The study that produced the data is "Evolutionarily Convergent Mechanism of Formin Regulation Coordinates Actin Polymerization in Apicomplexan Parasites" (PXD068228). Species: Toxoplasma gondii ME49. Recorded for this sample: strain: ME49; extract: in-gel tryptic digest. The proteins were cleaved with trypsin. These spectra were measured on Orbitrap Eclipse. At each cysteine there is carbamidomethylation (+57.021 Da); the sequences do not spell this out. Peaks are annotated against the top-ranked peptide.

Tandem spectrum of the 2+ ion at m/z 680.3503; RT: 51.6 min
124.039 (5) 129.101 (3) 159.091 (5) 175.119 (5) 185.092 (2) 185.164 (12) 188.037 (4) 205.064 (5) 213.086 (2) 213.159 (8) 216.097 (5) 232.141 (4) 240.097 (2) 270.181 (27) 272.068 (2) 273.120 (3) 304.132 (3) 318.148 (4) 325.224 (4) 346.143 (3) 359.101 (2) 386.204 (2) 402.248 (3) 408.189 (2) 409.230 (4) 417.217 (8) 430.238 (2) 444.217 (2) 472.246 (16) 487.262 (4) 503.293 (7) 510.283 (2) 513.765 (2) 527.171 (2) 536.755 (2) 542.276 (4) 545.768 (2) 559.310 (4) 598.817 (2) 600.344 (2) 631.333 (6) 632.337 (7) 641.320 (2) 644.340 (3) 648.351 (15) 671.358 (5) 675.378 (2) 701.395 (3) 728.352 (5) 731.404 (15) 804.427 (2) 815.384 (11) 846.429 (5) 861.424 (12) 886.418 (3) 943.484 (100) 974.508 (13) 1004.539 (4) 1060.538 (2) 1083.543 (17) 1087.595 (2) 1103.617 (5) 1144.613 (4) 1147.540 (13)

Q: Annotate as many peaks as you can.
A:
175.119: y1
232.141: y2
402.248: y4
503.293: y5
632.337: y6
731.404: y7
846.429: y8
943.484: y9
472.246: y9^2
545.768: y10^2
1147.540: y11
213.159: b2
270.181: b3
417.217: b4
513.765: y10-CH4SO^2
536.755: y10-H2O^2
1083.543: y11-CH4SO
185.164: a2
648.351: prec-CH4SO^2
185.092: int PD-CO
205.064: int GM(+15.99)
213.086: int PD
318.148: int LGM(+15.99)

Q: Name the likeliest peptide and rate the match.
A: VLGM(+15.99)PDVETAVGR (99%)

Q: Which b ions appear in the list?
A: b2, b3 and b4.

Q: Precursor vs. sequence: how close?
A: By calculation the m/z is 680.3505, which means an error of -0.3 ppm.